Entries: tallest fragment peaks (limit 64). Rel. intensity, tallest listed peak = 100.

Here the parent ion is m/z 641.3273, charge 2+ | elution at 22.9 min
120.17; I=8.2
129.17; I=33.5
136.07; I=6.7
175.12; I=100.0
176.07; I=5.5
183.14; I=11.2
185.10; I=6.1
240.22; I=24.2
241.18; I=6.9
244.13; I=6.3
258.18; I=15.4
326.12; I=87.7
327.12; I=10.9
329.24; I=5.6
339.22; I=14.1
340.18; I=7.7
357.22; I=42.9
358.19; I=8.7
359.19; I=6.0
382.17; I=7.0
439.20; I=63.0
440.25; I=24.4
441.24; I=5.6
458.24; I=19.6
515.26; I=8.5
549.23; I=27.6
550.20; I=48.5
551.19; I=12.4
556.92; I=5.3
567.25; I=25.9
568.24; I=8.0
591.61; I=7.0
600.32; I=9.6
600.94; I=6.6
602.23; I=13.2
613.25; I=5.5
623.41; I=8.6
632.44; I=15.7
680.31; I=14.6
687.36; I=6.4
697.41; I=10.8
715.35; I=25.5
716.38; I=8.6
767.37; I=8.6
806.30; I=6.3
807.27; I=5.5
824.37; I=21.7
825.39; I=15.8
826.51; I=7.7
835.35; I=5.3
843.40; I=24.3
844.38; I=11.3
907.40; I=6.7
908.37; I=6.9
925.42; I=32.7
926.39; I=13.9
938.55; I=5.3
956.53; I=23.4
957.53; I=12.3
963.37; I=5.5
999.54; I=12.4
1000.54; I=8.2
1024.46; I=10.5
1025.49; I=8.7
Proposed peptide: KEVTGSIQLC(+47.98)R - 0.90
Modified residues: trioxidation on C10 | Formula: C51H92N16O20S | Monoisotopic mass: 1280.6395 Da | Intensity explained: 75% | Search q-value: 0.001 | Taxon: Homo sapiens | Measured neutral mass: 1280.640 Da | Stretches of unproven order: K1-E2
Annotation: [(175.12, "y1"), (240.22, "b2-H2O"), (258.18, "b2"), (326.12, "y2"), (329.24, "a3"), (339.22, "b3-H2O"), (357.22, "b3"), (358.19, "b3 isotope"), (439.20, "y3"), (458.24, "b4"), (515.26, "b5"), (549.23, "y4-H2O"), (550.20, "y4-NH3"), (551.19, "y4-NH3 isotope"), (567.25, "y4"), (568.24, "y4 isotope"), (602.23, "b6"), (632.44, "p-H2O 2+"), (680.31, "y5"), (687.36, "a7"), (697.41, "b7-H2O"), (715.35, "b7"), (716.38, "b7 isotope"), (767.37, "y6"), (806.30, "y7-H2O"), (824.37, "y7"), (843.40, "b8"), (844.38, "b8 isotope"), (907.40, "y8-H2O"), (908.37, "y8-NH3"), (925.42, "y8"), (926.39, "y8 isotope"), (938.55, "b9-H2O"), (956.53, "b9"), (957.53, "b9 isotope"), (1024.46, "y9")]

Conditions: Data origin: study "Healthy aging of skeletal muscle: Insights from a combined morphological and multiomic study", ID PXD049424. The sample was sourced from Homo sapiens. Conditions of this sample: material: skeletal muscle biopsy; clinical group: healthy (no neuromuscular disorder); extract: whole tissue protein lysate, tryptic digest. Digested with trypsin. The instrument was Orbitrap Fusion Lumos, and the fragmentation method was HCD. Low-resolution MS/MS; allow 0.5 m/z on fragment masses.